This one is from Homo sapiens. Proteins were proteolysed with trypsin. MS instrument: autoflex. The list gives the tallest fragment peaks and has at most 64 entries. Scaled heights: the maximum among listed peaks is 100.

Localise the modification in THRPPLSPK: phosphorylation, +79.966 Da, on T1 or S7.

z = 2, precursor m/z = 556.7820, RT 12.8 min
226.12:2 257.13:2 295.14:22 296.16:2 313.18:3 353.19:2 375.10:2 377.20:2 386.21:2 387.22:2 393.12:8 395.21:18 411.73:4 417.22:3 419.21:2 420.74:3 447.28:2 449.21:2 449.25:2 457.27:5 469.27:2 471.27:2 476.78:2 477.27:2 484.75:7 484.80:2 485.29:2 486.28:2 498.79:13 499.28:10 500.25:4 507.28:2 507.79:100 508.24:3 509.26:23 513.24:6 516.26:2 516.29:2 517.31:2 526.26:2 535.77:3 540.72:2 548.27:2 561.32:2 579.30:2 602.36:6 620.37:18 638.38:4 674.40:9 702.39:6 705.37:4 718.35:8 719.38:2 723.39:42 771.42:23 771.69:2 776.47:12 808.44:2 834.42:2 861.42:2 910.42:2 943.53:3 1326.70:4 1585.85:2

The ion evidence from b3 at 395.21, b6 at 702.39 and y6 at 718.35 matches a modified S7 and not a modification on T1. Assigned site S7: THRPPLS[Phospho]PK.

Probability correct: 99%
Labelled peaks:
mz,ion
507.79,precursor-98(2+)
771.42,b7-98
620.37,y6-98
395.21,b3
776.47,y7-98
718.35,y6
702.39,b6
457.27,y8-98(2+)
313.18,y3-98
377.20,b3-18
548.27,precursor-17(2+)
386.21,b7-98(2+)